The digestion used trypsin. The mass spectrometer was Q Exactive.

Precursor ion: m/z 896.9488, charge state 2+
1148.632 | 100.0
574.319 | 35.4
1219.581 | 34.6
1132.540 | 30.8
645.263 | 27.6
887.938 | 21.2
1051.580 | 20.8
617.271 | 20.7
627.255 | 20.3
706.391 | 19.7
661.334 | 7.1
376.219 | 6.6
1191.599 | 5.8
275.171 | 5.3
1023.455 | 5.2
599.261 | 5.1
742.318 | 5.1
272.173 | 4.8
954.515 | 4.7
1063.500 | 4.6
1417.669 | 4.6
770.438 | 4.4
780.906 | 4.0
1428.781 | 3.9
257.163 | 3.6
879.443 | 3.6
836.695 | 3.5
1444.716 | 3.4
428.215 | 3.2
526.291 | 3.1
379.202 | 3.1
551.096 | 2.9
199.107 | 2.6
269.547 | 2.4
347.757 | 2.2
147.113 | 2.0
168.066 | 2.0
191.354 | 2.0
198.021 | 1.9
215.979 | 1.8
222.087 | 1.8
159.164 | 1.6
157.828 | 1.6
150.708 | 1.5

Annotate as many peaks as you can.
147.113 y1, 275.171 y2, 376.219 y3, 574.319 y5, 770.438 y7, 954.515 y9, 1051.580 y10, 526.291 y10^2, 1148.632 y11, 780.906 y15^2, 645.263 b6, 742.318 b7, 1023.455 b10, 1219.581 b12, 1417.669 b14, 627.255 b6-18, 617.271 a6, 887.938 prec-18^2, 199.107 internal PT, 428.215 internal PTTQ

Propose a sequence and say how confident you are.
MTTSSHPPPSPVPTTQK
Probability correct: 99%
Runners-up: -

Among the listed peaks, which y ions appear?
y1, y2, y3, y5, y7, y9, y10, y11 and y15.

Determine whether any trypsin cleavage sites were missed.
No, none.

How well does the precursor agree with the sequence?
That is an error of +0.3 ppm, since the calculated m/z is 896.9485.

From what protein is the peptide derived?
Protein ESSENTIAL FOR POTEXVIRUS ACCUMULATION 1 (EXA1, Q9FMM3), residues 1440 to 1456 (other genes whose proteins hold it: 4).